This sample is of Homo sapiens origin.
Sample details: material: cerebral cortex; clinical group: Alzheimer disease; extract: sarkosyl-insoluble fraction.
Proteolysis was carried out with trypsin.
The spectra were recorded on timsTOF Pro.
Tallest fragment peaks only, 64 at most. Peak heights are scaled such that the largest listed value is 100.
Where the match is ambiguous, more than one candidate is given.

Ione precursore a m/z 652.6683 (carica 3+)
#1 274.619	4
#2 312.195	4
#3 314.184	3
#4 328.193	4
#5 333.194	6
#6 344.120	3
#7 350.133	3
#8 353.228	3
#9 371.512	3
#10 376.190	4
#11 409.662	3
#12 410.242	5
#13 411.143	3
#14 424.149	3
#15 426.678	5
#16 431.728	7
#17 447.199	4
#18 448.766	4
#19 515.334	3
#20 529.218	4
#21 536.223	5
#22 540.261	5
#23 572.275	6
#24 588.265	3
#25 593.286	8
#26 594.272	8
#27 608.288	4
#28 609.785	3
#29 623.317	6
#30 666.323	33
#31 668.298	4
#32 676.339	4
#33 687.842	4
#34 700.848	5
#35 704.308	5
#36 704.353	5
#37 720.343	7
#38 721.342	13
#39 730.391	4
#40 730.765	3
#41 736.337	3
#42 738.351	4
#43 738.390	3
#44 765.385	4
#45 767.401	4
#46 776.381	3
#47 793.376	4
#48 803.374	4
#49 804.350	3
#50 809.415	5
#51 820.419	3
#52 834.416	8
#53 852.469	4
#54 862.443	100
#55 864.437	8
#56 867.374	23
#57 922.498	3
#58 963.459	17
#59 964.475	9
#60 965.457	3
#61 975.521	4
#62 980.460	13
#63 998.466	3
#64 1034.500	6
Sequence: ALGAAAAGPELAELQEMWK
Chance of being right: 90%
Competing matches: none close
PTMs: none
Monoisotopic mass: 1954.9822 Da
Precursor mass error: +0.4 ppm
Bond coverage: 7 of 18
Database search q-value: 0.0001
Source protein: Spectrin beta chain, non-erythrocytic 2 (SPTBN2, O15020)
Taxon: Homo sapiens
Measured neutral mass: 1954.983 Da
Residues whose order the peaks leave open: A1-E10, E16-M17, W18-K19
Peak labels: 333.194 -> y2 | 447.199 -> y3-NH3 | 593.286 -> y4 | 704.308 -> y5-NH3 | 721.342 -> y5 | 809.415 -> b10 | 834.416 -> y6 | 922.498 -> b11 | 963.459 -> y7 | 975.521 -> b12-H2O | 1034.500 -> y8
Probable second peptide in the scan: LAMQEFM(ox)ILPVGAESFR/3 at m/z 652.33, with 666.323 -> y6 | 720.343 -> b6 | 765.385 -> y7 | 862.443 -> y8 | 867.374 -> b7 | 980.460 -> b8